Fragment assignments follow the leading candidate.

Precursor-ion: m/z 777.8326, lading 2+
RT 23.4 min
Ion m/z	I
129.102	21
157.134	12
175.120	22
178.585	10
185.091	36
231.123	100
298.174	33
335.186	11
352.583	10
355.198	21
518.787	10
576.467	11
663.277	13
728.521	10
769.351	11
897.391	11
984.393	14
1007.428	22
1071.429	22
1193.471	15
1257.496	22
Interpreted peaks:
y1-H2O 129.102
b2 185.091
b3 298.174
b4 355.198
y9 984.393
y10-CH4SO 1007.428
y10 1071.429
y12 1257.496
Sequences that fit:
1. (+42.01)-AALGESSSSEM(+15.99)DNAK	probable, 90%
Modified residues: acetylation on the N-terminus and oxidation on M11 | Elemental formula: C60H99N17O29S | Calculated mass: 1553.6515 Da | Matched intensity: 43% | Backbone bonds with an ion: 5 of 14 | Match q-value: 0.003 | Organism: Arabidopsis thaliana | Neutral mass: 1553.651 Da | Stretches of unproven order: A1-A2, S7-K15

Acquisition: Sample species: Arabidopsis thaliana. Protease: trypsin. Fragmentation was carried out by HCD, with Orbitrap Exploris 480 as the instrument.